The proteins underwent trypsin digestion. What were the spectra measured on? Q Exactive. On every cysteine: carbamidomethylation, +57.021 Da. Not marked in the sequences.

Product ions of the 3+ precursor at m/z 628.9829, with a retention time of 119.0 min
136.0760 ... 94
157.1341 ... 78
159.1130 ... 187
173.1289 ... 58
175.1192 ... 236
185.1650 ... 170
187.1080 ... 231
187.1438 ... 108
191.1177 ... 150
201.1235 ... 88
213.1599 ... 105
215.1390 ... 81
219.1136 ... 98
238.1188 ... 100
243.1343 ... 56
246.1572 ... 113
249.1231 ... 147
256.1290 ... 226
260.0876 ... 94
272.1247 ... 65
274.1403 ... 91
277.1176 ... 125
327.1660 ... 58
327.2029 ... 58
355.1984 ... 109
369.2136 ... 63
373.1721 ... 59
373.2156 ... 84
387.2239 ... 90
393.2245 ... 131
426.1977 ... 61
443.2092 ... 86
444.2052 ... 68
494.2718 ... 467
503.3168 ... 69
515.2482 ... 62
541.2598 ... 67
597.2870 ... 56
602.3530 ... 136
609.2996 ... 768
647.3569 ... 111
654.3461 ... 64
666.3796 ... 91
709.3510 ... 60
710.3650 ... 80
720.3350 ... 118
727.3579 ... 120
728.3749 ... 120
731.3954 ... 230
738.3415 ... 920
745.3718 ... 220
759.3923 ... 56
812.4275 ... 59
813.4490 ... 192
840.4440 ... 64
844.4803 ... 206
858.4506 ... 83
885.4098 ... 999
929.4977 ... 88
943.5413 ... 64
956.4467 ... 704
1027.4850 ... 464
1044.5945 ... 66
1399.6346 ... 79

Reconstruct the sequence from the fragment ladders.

The precursor, m/z 628.9829 with charge state 3+, has neutral mass 1883.927 Da.

The y-ion series, read from the C-terminus, with a start of 19.018 (water plus a proton):
y1 175.1192: +156.1014 = R
y2 246.1572: +71.0380 = A
y3 393.2245: +147.0673 = F
y4 494.2718: +101.0473 = T
y5 609.2996: +115.0278 = D
y6 738.3415: +129.0419 = E
y7 885.4098: +147.0683 = F
y8 956.4467: +71.0369 = A
y9 1027.4850: +71.0383 = A
From the end of the y ladder to the whole peptide (MH+): 857.45 = residues left unassigned

b-ion ladder, read starting at the N-terminus, from a single proton (1.007):
b2 187.1080: +186.1007 = a gap that may be S + V (this step gives no order)
b3 274.1403: +87.0323 = S
b ion 745.3718: +471.2315 = residues left unassigned
b ion 858.4506: +113.0788 = L/I
b ion 929.4977: +71.0471 = A

These steps get as far as <186.1007>S<471.2315>LAAFEDTFAR, leaving the gaps open. L = Leu or Ile.

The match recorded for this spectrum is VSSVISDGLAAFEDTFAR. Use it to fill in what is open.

186.1007: VS, 186.100 by calculation
471.2315: VISDG, 471.233 by calculation
The whole peptide comes to 1883.927 Da, against 1883.927 measured.

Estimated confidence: 99%
Assigned peaks:
y(7): 885.4098
y(6): 738.3415
y(5): 609.2996
y(8): 956.4467
y(4): 494.2718
y(9): 1027.4850
y(1): 175.1192
b(2): 187.1080
b(3)-H2O: 256.1290
b(8): 745.3718
a(2): 159.1130
int. VI-CO: 185.1650
int. AF-CO: 191.1177
int. TF: 249.1231
y(3): 393.2245
int. FE: 277.1176
b(8)-H2O: 727.3579
y(6)-H2O: 720.3350
y(2): 246.1572
b(4)-H2O: 355.1984
int. VI: 213.1599
int. AF: 219.1136
int. SDG: 260.0876
b(3): 274.1403
int. SSVI: 387.2239
b(10): 929.4977
int. IS: 201.1235
y(7)(2+): 443.2092
b(9): 858.4506
b(9)-H2O: 840.4440
int. ISDG: 373.1721
int. IS-CO: 173.1289